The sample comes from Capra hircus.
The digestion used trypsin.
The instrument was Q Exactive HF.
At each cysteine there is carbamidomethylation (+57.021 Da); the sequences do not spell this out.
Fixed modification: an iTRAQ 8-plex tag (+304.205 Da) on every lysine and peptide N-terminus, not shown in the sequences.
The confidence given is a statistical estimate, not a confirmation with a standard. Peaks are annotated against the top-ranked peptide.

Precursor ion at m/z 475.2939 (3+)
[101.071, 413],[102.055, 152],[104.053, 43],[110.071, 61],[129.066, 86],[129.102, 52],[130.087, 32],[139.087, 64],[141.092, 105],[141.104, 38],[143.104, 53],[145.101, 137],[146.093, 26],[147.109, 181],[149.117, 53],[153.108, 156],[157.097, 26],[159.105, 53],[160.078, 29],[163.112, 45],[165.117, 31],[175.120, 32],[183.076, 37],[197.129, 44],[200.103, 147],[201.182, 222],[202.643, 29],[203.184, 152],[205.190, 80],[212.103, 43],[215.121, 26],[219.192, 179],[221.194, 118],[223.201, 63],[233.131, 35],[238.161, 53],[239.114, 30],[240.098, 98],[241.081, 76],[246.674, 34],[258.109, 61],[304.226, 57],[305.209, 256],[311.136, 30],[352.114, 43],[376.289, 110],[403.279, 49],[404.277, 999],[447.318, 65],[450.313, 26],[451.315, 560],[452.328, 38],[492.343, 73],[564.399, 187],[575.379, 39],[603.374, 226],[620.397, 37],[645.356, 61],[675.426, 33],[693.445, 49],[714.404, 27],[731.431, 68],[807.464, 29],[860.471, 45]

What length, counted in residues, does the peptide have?
Length: 7 residues.

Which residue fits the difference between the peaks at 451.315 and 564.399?
Between the peaks lies a gap of 113.084, matching leucine or isoleucine (L/I), for which the residue mass is 113.084.

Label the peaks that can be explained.
451.315	y1 +K
564.399	y2 +I
693.445	y3 +E
404.277	b1 +V
603.374	b3 +AQ
731.431	b4 +Q
860.471	b5 +E
675.426	y3-H2O
714.404	b4-NH3
376.289	a1
447.318	a2
575.379	a3
101.071	Imm-Q
102.055	Imm-E
305.209	intact tag

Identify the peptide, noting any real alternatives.
1) VAQQEIK (almost certain, 98%)

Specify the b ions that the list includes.
b1, b3, b4 and b5.

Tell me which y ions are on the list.
y1, y2 and y3.

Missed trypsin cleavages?
No, none.

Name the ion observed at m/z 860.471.
At m/z 860.471: b5, corresponding to the first 5 residues (VAQQE), charge 1+.